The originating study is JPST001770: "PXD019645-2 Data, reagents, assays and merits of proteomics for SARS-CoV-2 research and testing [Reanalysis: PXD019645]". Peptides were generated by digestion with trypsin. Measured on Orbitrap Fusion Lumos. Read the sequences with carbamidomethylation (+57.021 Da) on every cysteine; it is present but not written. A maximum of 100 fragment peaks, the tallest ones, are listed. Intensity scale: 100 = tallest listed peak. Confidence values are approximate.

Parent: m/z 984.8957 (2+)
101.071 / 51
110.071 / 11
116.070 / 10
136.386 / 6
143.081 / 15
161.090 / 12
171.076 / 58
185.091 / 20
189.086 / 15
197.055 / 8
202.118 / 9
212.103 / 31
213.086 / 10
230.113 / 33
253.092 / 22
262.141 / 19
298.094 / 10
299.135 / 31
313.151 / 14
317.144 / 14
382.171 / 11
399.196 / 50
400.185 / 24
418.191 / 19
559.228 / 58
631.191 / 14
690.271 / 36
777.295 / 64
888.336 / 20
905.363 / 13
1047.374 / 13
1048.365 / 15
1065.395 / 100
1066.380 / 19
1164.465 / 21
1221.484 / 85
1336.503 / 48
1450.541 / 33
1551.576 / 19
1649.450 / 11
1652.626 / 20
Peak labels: 1065.395 (y8), 1221.484 (y10), 777.295 (y6), 559.228 (y4), 171.076 (b2-H2O), 101.071 (Q immonium), 399.196 (y3), 1336.503 (y11), 690.271 (y5), 230.113 (TQ internal), 1450.541 (y12), 299.135 (b3-H2O), 212.103 (TQ-H2O internal), 400.185 (b4-H2O), 253.092 (HD internal), 1164.465 (y9), 888.336 (y7-NH3), 1652.626 (y14), 418.191 (b4), 1551.576 (y13), 262.141 (y2), 1048.365 (y8-NH3), 189.086 (b2), 317.144 (b3), 905.363 (y7), 1047.374 (y8-H2O), 161.090 (a2), 110.071 (H immonium), 382.171 (y3-NH3), 298.094 (CH internal), 202.118 (TQ-CO internal)
Interpretation: STQTTNDGVCQSMCHDK 99%
Matched intensity: 88% | Bonds covered: 14 of 16 | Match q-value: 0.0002 | Neutral mass: 1967.777 Da | Stretches of unproven order: S1-T2, D16-K17